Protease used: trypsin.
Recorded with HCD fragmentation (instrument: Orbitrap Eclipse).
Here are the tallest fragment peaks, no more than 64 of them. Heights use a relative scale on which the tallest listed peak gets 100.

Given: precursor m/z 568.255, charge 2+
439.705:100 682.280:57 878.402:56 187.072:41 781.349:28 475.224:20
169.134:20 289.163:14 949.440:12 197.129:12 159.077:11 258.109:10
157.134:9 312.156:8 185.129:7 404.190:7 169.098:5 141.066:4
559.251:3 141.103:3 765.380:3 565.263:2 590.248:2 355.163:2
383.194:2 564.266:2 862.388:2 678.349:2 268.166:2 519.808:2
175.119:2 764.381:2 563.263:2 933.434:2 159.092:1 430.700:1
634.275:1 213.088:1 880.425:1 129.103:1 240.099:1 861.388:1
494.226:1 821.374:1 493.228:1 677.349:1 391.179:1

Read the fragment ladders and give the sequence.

In neutral form, the 2+ precursor at m/z 568.255 has a mass of 1134.495 Da.

y series | from C-terminus | start H2O + H+ (19.018):
y1 175.119: +156.101 = R
y(n) 289.163: +114.044 = a mass that would fit N, or G + G
y(n) 404.190: +115.027 = D
y(n) 682.280: +278.090 = a gap that may be D + Y, or F + M, or M + M(+15.99) (this step gives no order)
y(n) 781.349: +99.069 = V
y(n) 878.402: +97.053 = P
y(n) 949.440: +71.038 = A
From the final y ion to the full peptide (MH+): 186.06 = a gap that may be W, or A + D, or E + G (this step gives no order)

b ladder, read from the N-terminal end, beginning with a proton (1.007):
b(n) 187.072: +186.065 = a gap that may be W, or A + D, or E + G (this step gives no order)
b(n) 258.109: +71.037 = A
b(n) 355.163: +97.054 = P

Putting the steps together: <gap 186.065>APV<gap 278.090>D<gap 114.044>R. This is not a full sequence.

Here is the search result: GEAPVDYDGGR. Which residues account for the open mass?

- GE: calculated 186.064, observed 186.065
- DY: calculated 278.090, observed 278.090
- GG: calculated 114.043, observed 114.044
Calculated mass 1134.494 Da; observed 1134.495 Da.

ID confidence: almost certain
Interpreted peaks:
141.103	internal-AP-CO
159.077	a2
169.098	internal-AP
169.134	internal-PV-CO
175.119	y1
187.072	b2
197.129	internal-PV
240.099	b3-H2O
258.109	b3
268.166	internal-APV
289.163	y3
312.156	internal-PVD
355.163	b4
383.194	internal-APVD
391.179	y7 2+
404.190	y4
430.700	y8-H2O 2+
439.705	y8 2+
475.224	y9 2+
559.251	parent-H2O 2+
590.248	internal-PVDYD
682.280	y6
781.349	y7
878.402	y8
949.440	y9